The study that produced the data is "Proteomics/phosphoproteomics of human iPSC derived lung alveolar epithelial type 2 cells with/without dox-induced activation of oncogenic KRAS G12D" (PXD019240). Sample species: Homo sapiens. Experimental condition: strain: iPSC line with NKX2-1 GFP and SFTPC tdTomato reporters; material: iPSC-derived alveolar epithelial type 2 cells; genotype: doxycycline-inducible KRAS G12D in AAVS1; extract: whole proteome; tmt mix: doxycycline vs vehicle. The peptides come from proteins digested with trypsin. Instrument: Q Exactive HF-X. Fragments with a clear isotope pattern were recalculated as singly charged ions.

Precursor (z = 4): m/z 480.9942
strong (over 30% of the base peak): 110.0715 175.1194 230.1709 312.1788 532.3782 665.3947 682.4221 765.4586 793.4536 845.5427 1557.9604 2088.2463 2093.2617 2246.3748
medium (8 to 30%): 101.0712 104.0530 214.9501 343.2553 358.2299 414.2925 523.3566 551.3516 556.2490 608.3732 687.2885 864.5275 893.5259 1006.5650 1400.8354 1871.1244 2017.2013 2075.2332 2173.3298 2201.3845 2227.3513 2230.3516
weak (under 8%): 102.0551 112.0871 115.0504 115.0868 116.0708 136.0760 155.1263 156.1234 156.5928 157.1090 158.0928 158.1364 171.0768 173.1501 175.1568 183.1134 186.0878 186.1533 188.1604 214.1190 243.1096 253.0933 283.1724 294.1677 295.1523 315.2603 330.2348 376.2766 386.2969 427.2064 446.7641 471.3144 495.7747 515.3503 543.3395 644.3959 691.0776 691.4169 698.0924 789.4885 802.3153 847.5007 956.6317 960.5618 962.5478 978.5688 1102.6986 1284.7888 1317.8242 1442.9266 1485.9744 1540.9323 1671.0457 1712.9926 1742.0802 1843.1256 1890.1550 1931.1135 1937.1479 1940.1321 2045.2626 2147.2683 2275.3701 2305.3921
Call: (tmt)-LAHGGQVNLDMEDHR (99%)
Modified residues: a TMT 6/10/11-plex tag on the N-terminus | Chemical formula: C77[13C]4H130N25[15N]O26S | Precursor mass error: +0.1 ppm | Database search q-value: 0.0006 | Protein match: NSFL1 cofactor p47 (NSFL1C, Q9UNZ2) | Species: Homo sapiens
Peak assignments: [(101.0712, "Q immonium"), (102.0551, "E immonium"), (104.0530, "M immonium"), (110.0715, "H immonium"), (112.0871, "R-NH3 immonium"), (156.5928, "y2^2"), (157.1090, "y1-H2O"), (158.0928, "y1-NH3"), (175.1194, "y1"), (186.0878, "y4^3"), (230.1709, "cleaved tag"), (243.1096, "int. GGQ"), (294.1677, "y2-H2O"), (295.1523, "y2-NH3"), (312.1788, "y2"), (315.2603, "a1"), (343.2553, "b1"), (386.2969, "a2"), (414.2925, "b2"), (427.2064, "y3"), (446.7641, "b7^2"), (523.3566, "a3"), (551.3516, "b3"), (556.2490, "y4"), (608.3732, "b4"), (665.3947, "b5"), (687.2885, "y5"), (765.4586, "a6"), (793.4536, "b6"), (802.3153, "y6"), (978.5688, "a8"), (1006.5650, "b8")]